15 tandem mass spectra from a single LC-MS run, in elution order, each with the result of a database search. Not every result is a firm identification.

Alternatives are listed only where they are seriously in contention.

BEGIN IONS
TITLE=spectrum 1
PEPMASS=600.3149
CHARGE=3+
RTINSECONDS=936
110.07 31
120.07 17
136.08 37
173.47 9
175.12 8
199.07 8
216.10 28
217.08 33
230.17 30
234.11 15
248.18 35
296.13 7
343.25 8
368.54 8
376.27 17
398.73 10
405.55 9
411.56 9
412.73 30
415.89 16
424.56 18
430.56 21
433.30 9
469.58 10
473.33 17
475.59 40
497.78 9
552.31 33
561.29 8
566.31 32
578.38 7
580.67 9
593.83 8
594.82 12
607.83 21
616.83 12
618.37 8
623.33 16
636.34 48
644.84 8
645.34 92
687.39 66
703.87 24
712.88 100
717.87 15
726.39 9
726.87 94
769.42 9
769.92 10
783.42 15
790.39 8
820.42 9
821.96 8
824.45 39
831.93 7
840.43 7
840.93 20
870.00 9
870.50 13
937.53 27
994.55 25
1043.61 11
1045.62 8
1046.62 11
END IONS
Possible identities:
* [TMT6plex]-LQTDHIGHTGYINT (confidence 0.99)
Chemical formula: C76[13C]4H124N21[15N]O25; Calculated mass: 1797.9213 Da; Backbone bonds with an ion: 11 of 13; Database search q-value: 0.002; Protein match: Putative guanine nucleotide-binding protein (CTHT_0047160, G0S9U0); Species: Chaetomium thermophilum
Interpreted peaks: 726.87 [b11^2+] | 645.34 [b10^2+] | 687.39 [b4] | 636.34 [b10-H2O^2+] | 824.45 [b5] | 136.08 [immonium Y] | 217.08 [y2-NH3] | 566.31 [b8^2+] | 110.07 [immonium H] | 412.73 [b5^2+] | 230.17 [tag ion] | 216.10 [y2-H2O] | 937.53 [b6] | 994.55 [b7] | 607.83 [b9-H2O^2+] | 120.07 [y1] | 783.42 [b12^2+] | 717.87 [b11-H2O^2+] | 234.11 [y2] | 616.83 [b9^2+] | 497.78 [b7^2+] | 343.25 [b1] | 831.93 [b13-NH3^2+] | 296.13 [int. GHT] | 840.43 [b13^2+]

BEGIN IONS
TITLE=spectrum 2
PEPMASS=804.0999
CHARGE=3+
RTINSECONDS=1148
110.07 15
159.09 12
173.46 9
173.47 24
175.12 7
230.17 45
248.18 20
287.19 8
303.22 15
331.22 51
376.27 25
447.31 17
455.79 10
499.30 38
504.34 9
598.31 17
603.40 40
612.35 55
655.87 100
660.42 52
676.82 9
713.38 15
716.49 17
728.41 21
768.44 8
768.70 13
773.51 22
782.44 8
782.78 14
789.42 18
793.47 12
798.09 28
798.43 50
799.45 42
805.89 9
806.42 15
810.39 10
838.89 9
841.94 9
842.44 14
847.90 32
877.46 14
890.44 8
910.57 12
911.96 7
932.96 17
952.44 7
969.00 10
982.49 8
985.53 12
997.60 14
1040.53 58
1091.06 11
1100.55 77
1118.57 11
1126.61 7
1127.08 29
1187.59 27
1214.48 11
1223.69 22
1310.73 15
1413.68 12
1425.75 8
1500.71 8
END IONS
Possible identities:
* [TMT6plex]-TPTQAAWDSPESH[Carbamidomethyl]IGVAK[TMT6plex] (confidence 0.75)
Interpreted peaks: 655.87 [y10^2+] | 1100.55 [b8] | 1040.53 [y17^2+] | 612.35 [y9^2+] | 331.22 [b1] | 798.43 [precursor-NH3^3+] | 230.17 [tag ion] | 799.45 [b6] | 603.40 [y4] | 499.30 [y7^2+] | 847.90 [b13^2+] | 798.09 [precursor-H2O^3+] | 1187.59 [b9] | 376.27 [y1] | 1223.69 [y9] | 728.41 [b5] | 447.31 [y2] | 932.96 [b15^2+] | 716.49 [y5] | 713.38 [y11^2+] | 806.42 [y12^2+] | 303.22 [a1] | 1310.73 [y10] | 110.07 [immonium H] | 997.60 [y7] | 877.46 [y14^2+] | 842.44 [y13^2+ M+1] | 985.53 [b7] | 159.09 [immonium W] | 1413.68 [b11] | 910.57 [y6] | 455.79 [y6^2+] | 838.89 [b13-H2O^2+] | 841.94 [y13^2+] | 1425.75 [y11] | 982.49 [b16^2+] | 1500.71 [b12]

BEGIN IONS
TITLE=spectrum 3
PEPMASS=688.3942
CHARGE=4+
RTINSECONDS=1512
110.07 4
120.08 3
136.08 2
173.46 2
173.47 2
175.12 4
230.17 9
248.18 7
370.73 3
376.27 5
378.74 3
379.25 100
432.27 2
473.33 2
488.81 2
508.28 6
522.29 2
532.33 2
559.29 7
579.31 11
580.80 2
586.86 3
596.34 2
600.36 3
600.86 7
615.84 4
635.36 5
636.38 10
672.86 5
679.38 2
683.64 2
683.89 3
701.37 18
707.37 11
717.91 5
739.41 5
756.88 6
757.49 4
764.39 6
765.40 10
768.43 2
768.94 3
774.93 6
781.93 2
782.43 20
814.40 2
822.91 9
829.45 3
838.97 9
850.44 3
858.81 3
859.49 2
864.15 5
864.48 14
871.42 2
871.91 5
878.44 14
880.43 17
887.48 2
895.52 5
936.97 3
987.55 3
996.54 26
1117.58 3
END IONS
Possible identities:
* [TMT6plex]-FK[TMT6plex]ELSHAYEILSDPQK[TMT6plex]R picked at isotope +2 (confidence 0.99)
Chemical formula: C117[13C]12H205N28[15N]3O34; Calculated mass: 2747.5579 Da; Backbone bonds with an ion: 11 of 16; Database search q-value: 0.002; Protein match: Mitochondrial protein import protein mas5-like protein (CTHT_0067190, G0SGQ5); Species: Chaetomium thermophilum
Interpreted peaks: 379.25 [y4^2+] | 996.54 [b13^2+] | 782.43 [b9^2+] | 636.38 [b7^2+] | 230.17 [tag ion] | 838.97 [b10^2+] | 600.86 [b6^2+] | 774.93 [y11^2+] | 895.52 [b11^2+] | 717.91 [b8^2+] | 739.41 [y10^2+] | 175.12 [y1] | 110.07 [immonium H] | 757.49 [y4] | 683.89 [precursor-NH3^4+ M+1] | 120.08 [immonium F] | 987.55 [b13-H2O^2+] | 370.73 [y4-NH3^2+] | 683.64 [precursor-NH3^4+] | 432.27 [b3^2+] | 488.81 [b4^2+] | 136.08 [immonium Y] | 532.33 [b5^2+]

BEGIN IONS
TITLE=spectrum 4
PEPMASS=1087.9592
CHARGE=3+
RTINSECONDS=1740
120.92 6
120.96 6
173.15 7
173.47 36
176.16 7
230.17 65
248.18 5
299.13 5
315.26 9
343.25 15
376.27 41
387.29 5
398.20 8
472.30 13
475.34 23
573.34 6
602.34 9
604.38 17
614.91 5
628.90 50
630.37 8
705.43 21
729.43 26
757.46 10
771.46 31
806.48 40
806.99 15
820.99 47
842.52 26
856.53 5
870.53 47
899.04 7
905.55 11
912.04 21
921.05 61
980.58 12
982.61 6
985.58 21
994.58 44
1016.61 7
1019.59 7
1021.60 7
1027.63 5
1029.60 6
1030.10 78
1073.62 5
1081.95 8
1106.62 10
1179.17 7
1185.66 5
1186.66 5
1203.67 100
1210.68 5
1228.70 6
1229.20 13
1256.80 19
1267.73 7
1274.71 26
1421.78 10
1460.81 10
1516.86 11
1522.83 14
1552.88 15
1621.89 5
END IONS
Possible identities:
* [TMT6plex]-IETGVLK[TMT6plex]PGM[Carbamidomethyl]VVTFAPSNVTTEVK[TMT6plex] (confidence 0.60)
* [TMT6plex]-IETGVLK[TMT6plex]GPM[Carbamidomethyl]VVTFAPSNVTTEVK[TMT6plex] (confidence 0.10)
The order of two neighbouring residues is in doubt.
Interpreted peaks for the first candidate: 1203.67 [y9] | 1030.10 [b15^2+] | 230.17 [tag ion] | 921.05 [b13^2+] | 820.99 [b11^2+] | 870.53 [b12^2+] | 994.58 [b14^2+] | 376.27 [y1] | 806.48 [y5] | 771.46 [b10^2+] | 842.52 [b6] | 1274.71 [y10] | 729.43 [b5] | 475.34 [y2] | 912.04 [b13-H2O^2+] | 985.58 [b14-H2O^2+] | 705.43 [y4] | 604.38 [y3] | 343.25 [b1] | 1522.83 [y12] | 1229.20 [b19^2+ M+1] | 472.30 [b2] | 905.55 [y6] | 1421.78 [y11] | 1106.62 [y8] | 602.34 [y9^2+] | 315.26 [a1] | 398.20 [int. PSNV] | 630.37 [b4] | 1081.95 [precursor-H2O^3+] | 1019.59 [y7] | 1021.60 [b15-NH3^2+] | 1179.17 [b18^2+] | 573.34 [b3] | 1228.70 [b19^2+] | 299.13 [int. PSN] | 1621.89 [y13] | 1186.66 [y9-H2O M+1] | 1210.68 [y18^2+] | 1185.66 [y9-H2O]

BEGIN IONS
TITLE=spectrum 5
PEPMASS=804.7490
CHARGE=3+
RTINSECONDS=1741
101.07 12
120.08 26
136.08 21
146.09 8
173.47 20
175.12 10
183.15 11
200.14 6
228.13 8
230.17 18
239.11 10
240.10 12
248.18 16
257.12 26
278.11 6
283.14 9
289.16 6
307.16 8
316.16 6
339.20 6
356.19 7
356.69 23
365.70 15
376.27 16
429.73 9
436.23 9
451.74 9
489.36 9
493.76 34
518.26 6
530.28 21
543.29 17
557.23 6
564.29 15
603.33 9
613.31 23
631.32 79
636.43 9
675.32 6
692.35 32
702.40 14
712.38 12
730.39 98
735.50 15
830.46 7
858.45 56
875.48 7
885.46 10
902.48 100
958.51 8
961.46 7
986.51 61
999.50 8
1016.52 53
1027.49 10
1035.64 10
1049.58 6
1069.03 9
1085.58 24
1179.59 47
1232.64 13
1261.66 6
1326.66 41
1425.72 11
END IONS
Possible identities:
* [TMT6plex]-DGQTVQQVFYNPIQQFNR picked at isotope +1 (confidence 0.99)
Chemical formula: C105[13C]4H164N29[15N]O32; Calculated mass: 2410.2232 Da; Backbone bonds with an ion: 14 of 17; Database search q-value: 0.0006; Protein match: tRNA (guanine(26)-N(2))-dimethyltransferase (CTHT_0038300, G0S8J4); Species: Chaetomium thermophilum
Interpreted peaks: 902.48 [y7] | 730.39 [b5] | 631.32 [b4] | 986.51 [b7] | 858.45 [b6] | 1016.52 [y8] | 1179.59 [y9] | 1326.66 [y10] | 692.35 [y5] | 120.08 [immonium F] | 257.12 [int. QQ] | 1085.58 [b8] | 613.31 [b4-H2O] | 136.08 [immonium Y] | 530.28 [b3] | 230.17 [tag ion] | 564.29 [y4] | 702.40 [a5] | 1232.64 [b9] | 101.07 [immonium Q] | 712.38 [b5-H2O] | 1425.72 [y11] | 175.12 [y1] | 885.46 [y7-NH3] | 451.74 [y7^2+] | 436.23 [y3] | 603.33 [a4] | 228.13 [int. VQ] | 958.51 [a7] | 999.50 [y8-NH3] | 356.19 [int. VQQ] | 830.46 [a6] | 278.11 [int. YN] | 675.32 [y5-NH3] | 339.20 [int. PIQ] | 200.14 [int. VQ-CO] | 289.16 [y2]

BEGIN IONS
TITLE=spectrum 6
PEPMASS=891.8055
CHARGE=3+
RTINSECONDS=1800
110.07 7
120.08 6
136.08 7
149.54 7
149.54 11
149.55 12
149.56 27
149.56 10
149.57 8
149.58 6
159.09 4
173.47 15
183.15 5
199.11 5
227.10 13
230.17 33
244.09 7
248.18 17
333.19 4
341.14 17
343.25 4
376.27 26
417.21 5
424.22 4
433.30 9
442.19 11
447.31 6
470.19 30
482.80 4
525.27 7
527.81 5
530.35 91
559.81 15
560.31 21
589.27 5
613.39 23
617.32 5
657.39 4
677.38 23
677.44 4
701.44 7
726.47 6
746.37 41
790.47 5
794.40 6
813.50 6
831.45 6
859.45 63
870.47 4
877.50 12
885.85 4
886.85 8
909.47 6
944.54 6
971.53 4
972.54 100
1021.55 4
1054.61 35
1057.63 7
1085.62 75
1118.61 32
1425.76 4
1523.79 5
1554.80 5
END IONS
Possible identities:
* [TMT6plex]-C[Carbamidomethyl]GLGELLLPENEPGSSIM[Oxidation]PGK[TMT6plex] picked at isotope +1 (confidence 0.99)
Chemical formula: C110[13C]8H196N26[15N]2O37S2; Calculated mass: 2671.3967 Da; Backbone bonds with an ion: 15 of 20; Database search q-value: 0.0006; Protein match: fumarate hydratase (CTHT_0012530, G0S168); Species: Chaetomium thermophilum
Interpreted peaks: 972.54 [b7] | 530.35 [y3] | 1085.62 [b8] | 859.45 [b6] | 746.37 [b5] | 1054.61 [y9-CH4SO] | 230.17 [tag ion] | 1118.61 [y9] | 470.19 [int. PENE] | 376.27 [y1] | 613.39 [y4-CH4SO] | 677.38 [y4] | 560.31 [b3] | 341.14 [int. PEN] | 559.81 [y9^2+] | 227.10 [int. PE] | 877.50 [y6] | 433.30 [y2] | 1057.63 [a8] | 244.09 [int. EN] | 726.47 [y5-CH4SO] | 944.54 [a7] | 831.45 [a6] | 813.50 [y6-CH4SO] | 794.40 [y13^2+] | 617.32 [b4] | 790.47 [y5] | 199.11 [int. PE-CO] | 1523.79 [y13-CH4SO] | 1554.80 [b12] | 527.81 [y9-CH4SO^2+] | 589.27 [int. PGSSIM[Oxidation]] | 1021.55 [y8] | 1425.76 [b11]

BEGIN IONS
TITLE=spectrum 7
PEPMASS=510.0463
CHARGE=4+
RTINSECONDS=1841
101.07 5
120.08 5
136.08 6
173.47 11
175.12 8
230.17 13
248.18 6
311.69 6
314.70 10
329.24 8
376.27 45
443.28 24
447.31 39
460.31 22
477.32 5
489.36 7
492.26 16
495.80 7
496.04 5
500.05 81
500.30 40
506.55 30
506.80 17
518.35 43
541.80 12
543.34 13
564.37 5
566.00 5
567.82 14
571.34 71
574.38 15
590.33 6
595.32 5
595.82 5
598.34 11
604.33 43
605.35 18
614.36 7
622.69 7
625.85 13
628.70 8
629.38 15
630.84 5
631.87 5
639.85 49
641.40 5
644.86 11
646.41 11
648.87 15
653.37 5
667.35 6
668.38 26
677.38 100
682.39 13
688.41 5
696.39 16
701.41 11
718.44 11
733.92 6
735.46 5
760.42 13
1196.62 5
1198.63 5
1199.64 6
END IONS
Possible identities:
* [TMT6plex]-VNQIGTLTEAIQAAK[TMT6plex] plus a sodium ion in place of a proton (+21.982 Da), site not determined (confidence 0.90)
Protein match: Enolase (CTHT_0067300, G0SGR6); Species: Chaetomium thermophilum
Interpreted peaks: 677.38 [y11^2+] | 571.34 [b3] | 376.27 [y1] | 518.35 [y3] | 447.31 [y2] | 668.38 [y11-H2O^2+] | 443.28 [b2] | 629.38 [y4-NH3] | 648.87 [y10^2+] | 543.34 [a3] | 230.17 [tag ion] | 541.80 [y8^2+] | 646.41 [y4] | 598.34 [y9^2+] | 329.24 [b1] | 733.92 [y12^2+] | 101.07 [immonium Q]

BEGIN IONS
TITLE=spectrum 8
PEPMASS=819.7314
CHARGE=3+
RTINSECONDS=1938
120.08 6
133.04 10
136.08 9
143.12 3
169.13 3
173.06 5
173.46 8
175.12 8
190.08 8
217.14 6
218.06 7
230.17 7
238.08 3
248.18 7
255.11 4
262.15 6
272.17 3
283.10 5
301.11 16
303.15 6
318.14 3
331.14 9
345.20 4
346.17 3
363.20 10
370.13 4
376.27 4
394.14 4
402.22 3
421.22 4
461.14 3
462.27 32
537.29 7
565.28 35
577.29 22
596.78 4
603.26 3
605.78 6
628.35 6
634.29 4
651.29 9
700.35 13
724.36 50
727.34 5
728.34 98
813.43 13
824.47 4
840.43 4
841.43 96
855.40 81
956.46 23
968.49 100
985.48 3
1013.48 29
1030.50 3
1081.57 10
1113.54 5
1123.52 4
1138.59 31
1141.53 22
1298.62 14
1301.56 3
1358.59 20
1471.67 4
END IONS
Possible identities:
* [TMT6plex]-DGYYIN[Deamidated]GQC[Carbamidomethyl]GIIM[Oxidation]FDVTSR picked at isotope +2 (confidence 0.90)
Chemical formula: C104[13C]4H164N25[15N]O35S2; Calculated mass: 2454.1398 Da; Backbone bonds with an ion: 17 of 18; Protein match: GTP-binding nuclear protein (CTHT_0053970, G0SBL1); Species: Chaetomium thermophilum
Interpreted peaks: 728.34 [b4] | 841.43 [b5] | 855.40 [y15-H2O^2+] | 724.36 [y6] | 565.28 [b3] | 462.27 [y4] | 1013.48 [b7] | 956.46 [b6] | 577.29 [y5] | 1141.53 [b8] | 1358.59 [b10] | 301.11 [int. N[Deamidated]GQ] | 700.35 [a4] | 813.43 [a5] | 363.20 [y3] | 133.04 [immonium C(cam)] | 136.08 [immonium Y] | 331.14 [int. C[Carbamidomethyl]GI] | 175.12 [y1] | 218.06 [int. C[Carbamidomethyl]G] | 537.29 [a3] | 230.17 [tag ion] | 120.08 [immonium F] | 262.15 [y2] | 1113.54 [a8] | 173.06 [int. N[Deamidated]G] | 1471.67 [b11] | 345.20 [b1] | 1123.52 [b8-H2O] | 985.48 [a7] | 1301.56 [b9] | 402.22 [b2] | 346.17 [y3-NH3] | 461.14 [int. N[Deamidated]GQC[Carbamidomethyl]]

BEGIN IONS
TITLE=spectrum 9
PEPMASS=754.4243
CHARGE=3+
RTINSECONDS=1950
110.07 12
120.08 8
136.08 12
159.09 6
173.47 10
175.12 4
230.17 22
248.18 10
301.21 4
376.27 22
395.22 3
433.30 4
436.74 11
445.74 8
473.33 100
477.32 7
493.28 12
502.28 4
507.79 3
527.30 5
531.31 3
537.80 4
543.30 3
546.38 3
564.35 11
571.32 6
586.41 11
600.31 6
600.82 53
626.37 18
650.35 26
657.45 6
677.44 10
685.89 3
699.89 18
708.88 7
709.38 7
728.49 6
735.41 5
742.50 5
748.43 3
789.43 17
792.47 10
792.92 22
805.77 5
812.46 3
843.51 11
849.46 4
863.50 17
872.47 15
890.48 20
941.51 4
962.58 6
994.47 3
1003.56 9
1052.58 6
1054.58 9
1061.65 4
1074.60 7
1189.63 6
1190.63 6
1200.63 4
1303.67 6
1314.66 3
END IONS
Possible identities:
* [TMT6plex]-APEVYTLADNIDAAIPK[TMT6plex] picked at isotope +2 (confidence 0.99)
Chemical formula: C97[13C]8H169N21[15N]2O31; Calculated mass: 2258.2564 Da; Backbone bonds with an ion: 15 of 16; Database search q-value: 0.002; Protein match: Uncharacterized protein (CTHT_0048940, G0SB54); Species: Chaetomium thermophilum
Interpreted peaks: 473.33 [y2] | 230.17 [tag ion] | 376.27 [y1] | 890.48 [b6] | 626.37 [b4] | 789.43 [b5] | 872.47 [b6-H2O] | 136.08 [immonium Y] | 843.51 [y6] | 586.41 [y3] | 1003.56 [b7] | 1074.60 [b8] | 1190.63 [b9 M+1] | 657.45 [y4] | 1189.63 [b9] | 1303.67 [b10] | 728.49 [y5] | 527.30 [b3] | 301.21 [b1]

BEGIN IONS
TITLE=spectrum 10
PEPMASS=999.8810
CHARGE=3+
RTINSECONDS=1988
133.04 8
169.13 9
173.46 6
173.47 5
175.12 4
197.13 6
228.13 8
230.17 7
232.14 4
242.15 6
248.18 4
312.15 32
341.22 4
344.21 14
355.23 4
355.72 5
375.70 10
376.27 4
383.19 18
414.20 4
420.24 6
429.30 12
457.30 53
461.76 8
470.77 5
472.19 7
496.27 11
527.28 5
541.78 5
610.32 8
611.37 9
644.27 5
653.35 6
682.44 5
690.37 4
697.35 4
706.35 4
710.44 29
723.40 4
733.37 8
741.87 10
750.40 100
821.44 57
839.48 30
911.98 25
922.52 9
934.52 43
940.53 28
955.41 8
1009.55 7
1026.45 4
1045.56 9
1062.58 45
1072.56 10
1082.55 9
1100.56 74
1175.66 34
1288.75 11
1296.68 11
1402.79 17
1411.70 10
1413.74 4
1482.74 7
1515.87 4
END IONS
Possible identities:
* [TMT6plex]-NIPGVETC[Carbamidomethyl]PVDALNLLQLAPGGH[Carbamidomethyl]LGR (confidence 0.35)
Interpreted peaks: 750.40 [y7] | 1100.56 [b8] | 821.44 [y8] | 457.30 [b2] | 1062.58 [y10] | 934.52 [y9] | 1175.66 [y11] | 312.15 [int. PVD] | 839.48 [b6] | 710.44 [b5] | 940.53 [b7] | 383.19 [int. PGVE] | 1402.79 [y13] | 344.21 [b1] | 429.30 [a2] | 1296.68 [b10] | 1288.75 [y12] | 496.27 [int. PVDAL] | 1411.70 [b11] | 375.70 [y7^2+] | 1072.56 [a8] | 1045.56 [y10-NH3] | 169.13 [int. PV-CO] | 611.37 [b4] | 1082.55 [b8-H2O] | 922.52 [b7-H2O] | 133.04 [immonium C(cam)] | 610.32 [int. PVDALN] | 733.37 [y7-NH3] | 228.13 [int. LN] | 472.19 [int. C[Carbamidomethyl]PVD] | 1482.74 [b12] | 230.17 [tag ion] | 242.15 [int. LQ] | 653.35 [y6] | 197.13 [int. PV] | 682.44 [a5] | 644.27 [int. PGVETC[Carbamidomethyl]] | 232.14 [y2] | 341.22 [int. LNL] | 414.20 [int. DALN] | 175.12 [y1] | 1515.87 [y14] | 355.23 [int. LLQ]

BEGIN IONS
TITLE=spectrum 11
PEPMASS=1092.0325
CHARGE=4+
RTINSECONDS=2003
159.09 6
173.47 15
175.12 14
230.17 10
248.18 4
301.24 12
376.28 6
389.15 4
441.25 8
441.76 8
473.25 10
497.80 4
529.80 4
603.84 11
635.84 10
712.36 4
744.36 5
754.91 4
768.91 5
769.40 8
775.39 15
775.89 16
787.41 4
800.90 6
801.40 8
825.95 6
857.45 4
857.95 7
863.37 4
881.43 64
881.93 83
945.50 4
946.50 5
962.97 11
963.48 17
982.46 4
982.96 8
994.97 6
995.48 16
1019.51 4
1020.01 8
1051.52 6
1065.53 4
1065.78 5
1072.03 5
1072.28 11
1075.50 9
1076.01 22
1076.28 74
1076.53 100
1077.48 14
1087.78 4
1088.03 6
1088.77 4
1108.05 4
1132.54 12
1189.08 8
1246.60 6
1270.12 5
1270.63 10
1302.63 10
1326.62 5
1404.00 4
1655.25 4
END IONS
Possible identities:
* [TMT6plex]-VM[Oxidation]RPTDIPDC[Carbamidomethyl]GLLC[Carbamidomethyl]DLLWSDPDK[TMT6plex]DITGWSENDR picked at isotope +1 (confidence 0.90)
Chemical formula: C182[13C]8H297N47[15N]2O62S3; Calculated mass: 4363.0965 Da; Backbone bonds with an ion: 14 of 32; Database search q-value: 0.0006; Protein match: Serine/threonine-protein phosphatase (CTHT_0069360, G0SHA9); Species: Chaetomium thermophilum
Interpreted peaks: 881.93 [y13^2+ M+1] | 881.43 [y13^2+] | 1076.01 [y16^2+ M+1] | 995.48 [b15^2+ M+1] | 775.89 [y11^2+ M+1] | 775.39 [y11^2+] | 175.12 [y1] | 301.24 [a1] | 473.25 [b6^2+] | 230.17 [tag ion] | 635.84 [b9^2+] | 1075.50 [y16^2+] | 801.40 [b12^2+ M+1] | 982.96 [y15^2+ M+1] | 857.95 [b13^2+ M+1] | 994.97 [b15^2+] | 800.90 [b12^2+] | 1051.52 [b16^2+] | 159.09 [immonium W] | 744.36 [b11^2+] | 946.50 [b6 M+1] | 857.45 [b13^2+] | 982.46 [y15^2+] | 945.50 [b6] | 1108.05 [b17^2+] | 529.80 [b7^2+] | 389.15 [int. LC[Carbamidomethyl]D] | 863.37 [y7]

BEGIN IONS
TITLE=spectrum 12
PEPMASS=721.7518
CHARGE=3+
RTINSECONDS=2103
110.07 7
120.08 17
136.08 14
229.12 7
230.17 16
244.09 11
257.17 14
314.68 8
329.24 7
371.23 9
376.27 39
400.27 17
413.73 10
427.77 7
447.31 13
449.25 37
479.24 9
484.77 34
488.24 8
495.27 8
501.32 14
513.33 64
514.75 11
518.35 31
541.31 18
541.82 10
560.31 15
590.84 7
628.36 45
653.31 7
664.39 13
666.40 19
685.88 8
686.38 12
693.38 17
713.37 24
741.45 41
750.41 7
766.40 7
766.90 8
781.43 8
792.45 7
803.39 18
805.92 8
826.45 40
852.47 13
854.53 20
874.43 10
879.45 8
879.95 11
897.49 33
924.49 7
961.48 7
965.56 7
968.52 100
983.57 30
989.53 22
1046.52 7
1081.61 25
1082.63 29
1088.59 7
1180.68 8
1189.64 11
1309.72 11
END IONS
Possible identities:
* [TMT6plex]-LEN[Ammonia-loss]GSLAAIVEIIDHK[TMT6plex] (confidence 0.70)
Interpreted peaks: 968.52 [b8] | 513.33 [y2] | 628.36 [y3] | 741.45 [y4] | 826.45 [b6] | 376.27 [y1] | 897.49 [b7] | 983.57 [y6] | 1082.63 [y7] | 1081.61 [b9] | 713.37 [b5] | 854.53 [y5] | 230.17 [tag ion] | 257.17 [y2^2+] | 1309.72 [b11] | 371.23 [y4^2+] | 314.68 [y3^2+] | 1180.68 [b10] | 110.07 [immonium H] | 427.77 [y5^2+] | 965.56 [y6-H2O] | 229.12 [int. VE]

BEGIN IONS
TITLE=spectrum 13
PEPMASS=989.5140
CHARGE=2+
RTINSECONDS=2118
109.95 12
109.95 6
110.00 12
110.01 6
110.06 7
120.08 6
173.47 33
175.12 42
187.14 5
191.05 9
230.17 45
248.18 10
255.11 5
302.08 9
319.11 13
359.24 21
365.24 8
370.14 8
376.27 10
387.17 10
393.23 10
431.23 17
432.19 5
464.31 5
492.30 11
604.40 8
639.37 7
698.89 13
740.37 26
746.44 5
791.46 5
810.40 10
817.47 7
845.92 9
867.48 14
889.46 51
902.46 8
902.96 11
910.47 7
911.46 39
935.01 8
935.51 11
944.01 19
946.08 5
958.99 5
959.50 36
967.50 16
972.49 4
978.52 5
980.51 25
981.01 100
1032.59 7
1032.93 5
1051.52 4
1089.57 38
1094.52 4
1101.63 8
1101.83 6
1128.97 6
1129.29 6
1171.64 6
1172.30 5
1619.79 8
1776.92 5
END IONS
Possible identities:
* [TMT6plex]-YVFLDTLGC[Carbamidomethyl]GLEALR and a sodium ion in place of a proton (+21.982 Da), position not fixed by the fragments (confidence 0.40)
Interpreted peaks: 981.01 [precursor-NH3^2+] | 889.46 [b5] | 230.17 [tag ion] | 175.12 [y1] | 1089.57 [y10] | 980.51 [precursor-H2O^2+] | 359.24 [y3] | 492.30 [b2] | 393.23 [b1] | 365.24 [a1] | 1619.79 [b12] | 639.37 [b3] | 120.08 [immonium F] | 464.31 [a2] | 432.19 [int. TLGC[Carbamidomethyl]] | 972.49 [b6-H2O]

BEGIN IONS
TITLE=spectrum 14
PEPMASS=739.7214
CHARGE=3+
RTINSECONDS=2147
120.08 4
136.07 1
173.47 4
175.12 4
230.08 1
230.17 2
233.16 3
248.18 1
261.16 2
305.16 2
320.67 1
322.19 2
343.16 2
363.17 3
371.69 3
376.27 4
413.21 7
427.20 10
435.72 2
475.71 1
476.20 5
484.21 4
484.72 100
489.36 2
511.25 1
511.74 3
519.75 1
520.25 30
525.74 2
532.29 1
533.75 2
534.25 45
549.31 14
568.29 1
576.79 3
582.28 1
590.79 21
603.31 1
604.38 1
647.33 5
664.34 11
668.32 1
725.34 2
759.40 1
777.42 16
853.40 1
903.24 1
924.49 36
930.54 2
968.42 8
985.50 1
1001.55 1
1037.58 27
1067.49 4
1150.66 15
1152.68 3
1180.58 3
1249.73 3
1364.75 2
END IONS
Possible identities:
* [TMT6plex]-DH[Carbamidomethyl]EGQDVLLFIDNIFR (confidence 0.50)
* [TMT6plex]-DHE[Carbamidomethyl]GQDVLLFIDNIFR (confidence 0.15)
* [TMT6plex]-D[Carbamidomethyl]HEGQDVLLFIDNIFR (confidence 0.10)
The doubt is over which residue is modified.
Interpreted peaks for the first candidate: 484.72 [b6^2+] | 534.25 [b7^2+] | 924.49 [y7] | 1037.58 [y8] | 590.79 [b8^2+] | 777.42 [y6] | 1150.66 [y9] | 549.31 [y4] | 664.34 [y5] | 427.20 [b5^2+] | 968.42 [b6] | 476.20 [b6-NH3^2+] | 647.33 [b9^2+] | 175.12 [y1] | 120.08 [immonium F] | 1067.49 [b7] | 233.16 [int. LF-CO] | 1249.73 [y10] | 1180.58 [b8] | 363.17 [b4^2+] | 725.34 [b4] | 261.16 [int. LF] | 305.16 [y2-NH3] | 343.16 [int. QDV] | 322.19 [y2] | 525.74 [b7-NH3^2+] | 230.17 [tag ion] | 1364.75 [y11] | 853.40 [b5] | 475.71 [b6-H2O^2+] | 582.28 [b8-NH3^2+] | 668.32 [b3] | 532.29 [y4-NH3] | 230.08 [int. DN]

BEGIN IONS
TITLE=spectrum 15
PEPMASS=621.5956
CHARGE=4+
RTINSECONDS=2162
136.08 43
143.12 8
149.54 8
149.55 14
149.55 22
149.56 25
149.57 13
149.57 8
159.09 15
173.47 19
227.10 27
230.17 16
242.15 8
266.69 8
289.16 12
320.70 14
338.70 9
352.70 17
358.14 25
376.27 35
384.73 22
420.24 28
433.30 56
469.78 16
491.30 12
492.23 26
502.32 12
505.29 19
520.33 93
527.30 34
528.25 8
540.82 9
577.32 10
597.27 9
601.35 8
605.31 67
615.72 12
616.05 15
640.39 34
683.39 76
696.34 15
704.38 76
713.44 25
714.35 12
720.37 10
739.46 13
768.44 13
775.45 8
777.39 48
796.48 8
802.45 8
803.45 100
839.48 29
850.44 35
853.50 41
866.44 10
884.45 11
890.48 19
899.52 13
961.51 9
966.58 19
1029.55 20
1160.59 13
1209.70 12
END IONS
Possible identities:
* [TMT6plex]-DM[Oxidation]IVVPEMIGSVIGIYSGK[TMT6plex] picked at isotope +1 (confidence 0.99)
Chemical formula: C106[13C]8H190N22[15N]2O32S2; Calculated mass: 2481.3629 Da; Backbone bonds with an ion: 14 of 18; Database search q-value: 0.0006; Protein match: 40S ribosomal protein s15-like protein (CTHT_0009120, G0S084); Species: Chaetomium thermophilum
Interpreted peaks: 803.45 [b5] | 520.33 [y3] | 683.39 [y4] | 704.38 [b4] | 605.31 [b3] | 433.30 [y2] | 136.08 [immonium Y] | 853.50 [y6] | 376.27 [y1] | 640.39 [b4-CH4SO] | 227.10 [int. PE] | 492.23 [b2] | 358.14 [int. PEM] | 1029.55 [b7] | 966.58 [y7] | 230.17 [tag ion] | 1160.59 [b8] | 739.46 [b5-CH4SO] | 502.32 [y3-H2O] | 1209.70 [y10] | 577.32 [a3] | 528.25 [int. PEMIG] | 796.48 [y5] | 775.45 [a5]

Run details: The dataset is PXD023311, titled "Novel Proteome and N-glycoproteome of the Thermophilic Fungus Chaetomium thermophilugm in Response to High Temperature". The sample originates from Thermochaetoides thermophila. The enzyme used for digestion was trypsin. Spectra were recorded on Q Exactive Plus using HCD fragmentation.